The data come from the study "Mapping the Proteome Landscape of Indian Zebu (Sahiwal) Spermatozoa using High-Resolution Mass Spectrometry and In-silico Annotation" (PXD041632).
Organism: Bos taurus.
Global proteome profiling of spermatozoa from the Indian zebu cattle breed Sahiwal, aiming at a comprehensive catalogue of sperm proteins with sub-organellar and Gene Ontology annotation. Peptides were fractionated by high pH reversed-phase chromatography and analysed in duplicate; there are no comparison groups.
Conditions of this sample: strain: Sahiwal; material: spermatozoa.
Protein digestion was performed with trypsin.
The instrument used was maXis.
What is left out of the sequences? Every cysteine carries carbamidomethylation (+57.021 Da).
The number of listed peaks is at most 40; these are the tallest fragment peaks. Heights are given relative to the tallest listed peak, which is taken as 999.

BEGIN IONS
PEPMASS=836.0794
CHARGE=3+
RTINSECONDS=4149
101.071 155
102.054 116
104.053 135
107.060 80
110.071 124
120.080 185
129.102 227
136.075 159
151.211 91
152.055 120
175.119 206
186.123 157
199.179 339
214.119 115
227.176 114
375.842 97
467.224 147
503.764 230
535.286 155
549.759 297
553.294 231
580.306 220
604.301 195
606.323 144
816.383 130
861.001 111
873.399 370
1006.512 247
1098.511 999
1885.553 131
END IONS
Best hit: ITDHIPSELVATMPQGPDNDLSR [90%]
Chemical formula: C106H172N30O38S; Precursor mass error: -0.2 ppm; Bonds covered: 9 of 22; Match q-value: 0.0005; From protein: IQ motif containing N (IQCN, A0A3Q1MGG8); Protein positions: 1563-1585; Taxon: Bos taurus; Precursor neutral mass: 2505.216 Da; Stretches of unproven order: I1-H4, P6-L9, A11-M13, P14-Q15, P17-D18, N19-S22
Peak labels: 1098.511 -> y10; 873.399 -> y8; 549.759 -> y10++; 1006.512 -> b9; 553.294 -> b10++; 503.764 -> b9++; 580.306 -> b5; 175.119 -> y1; 604.301 -> y5; 101.071 -> immonium Q; 467.224 -> b4; 104.053 -> immonium M; 816.383 -> y7; 110.071 -> immonium H; 102.054 -> immonium E